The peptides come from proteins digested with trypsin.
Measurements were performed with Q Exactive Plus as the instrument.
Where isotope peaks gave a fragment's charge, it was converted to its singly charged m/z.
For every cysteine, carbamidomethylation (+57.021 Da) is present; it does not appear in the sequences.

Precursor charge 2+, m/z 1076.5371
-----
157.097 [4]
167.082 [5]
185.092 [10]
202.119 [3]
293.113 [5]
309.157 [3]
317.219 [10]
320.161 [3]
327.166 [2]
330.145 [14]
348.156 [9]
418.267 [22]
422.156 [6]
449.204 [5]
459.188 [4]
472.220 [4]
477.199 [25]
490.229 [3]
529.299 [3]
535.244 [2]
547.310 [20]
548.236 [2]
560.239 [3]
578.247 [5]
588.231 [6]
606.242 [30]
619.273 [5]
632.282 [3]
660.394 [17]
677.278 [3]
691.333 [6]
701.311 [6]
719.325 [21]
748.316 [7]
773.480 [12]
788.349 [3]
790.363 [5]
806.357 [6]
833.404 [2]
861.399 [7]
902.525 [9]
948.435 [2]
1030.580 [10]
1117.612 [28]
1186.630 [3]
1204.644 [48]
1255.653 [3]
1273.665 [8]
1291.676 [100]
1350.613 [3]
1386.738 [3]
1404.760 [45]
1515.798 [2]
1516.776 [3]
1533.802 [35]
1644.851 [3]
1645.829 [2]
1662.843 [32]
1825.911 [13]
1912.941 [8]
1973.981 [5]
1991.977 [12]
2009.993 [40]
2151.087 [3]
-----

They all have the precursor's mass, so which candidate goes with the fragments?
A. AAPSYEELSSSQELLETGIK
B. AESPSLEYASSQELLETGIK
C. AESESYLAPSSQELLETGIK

Answer: A, AAPSYEELSSSQELLETGIK. b and y ions matched to peaks: 22 for A, 10 for B and 10 for C.

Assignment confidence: 99%
Peaks accounted for:
* 157.097 = internal PS-CO
* 167.082 = internal PS-H2O
* 185.092 = internal PS
* 293.113 = internal YE
* 309.157 = b4-H2O
* 317.219 = y3
* 327.166 = b4
* 330.145 = internal PSY-H2O
* 348.156 = internal PSY
* 418.267 = y4
* 422.156 = internal YEE
* 472.220 = b5-H2O
* 477.199 = internal PSYE
* 490.229 = b5
* 529.299 = y5-H2O
* 535.244 = internal YEEL
* 547.310 = y5
* 606.242 = internal PSYEE
* 619.273 = b6
* 660.394 = y6
* 719.325 = internal PSYEEL
* 748.316 = b7
* 773.480 = y7
* 833.404 = a8
* 861.399 = b8
* 902.525 = y8
* 948.435 = b9
* 1030.580 = y9
* 1117.612 = y10
* 1186.630 = y11-H2O
* 1204.644 = y11
* 1273.665 = y12-H2O
* 1291.676 = y12
* 1386.738 = y13-H2O
* 1404.760 = y13
* 1515.798 = y14-H2O
* 1516.776 = y14-NH3
* 1533.802 = y14
* 1645.829 = y15-NH3
* 1662.843 = y15
* 1825.911 = y16
* 1912.941 = y17
* 1991.977 = y18-H2O
* 2009.993 = y18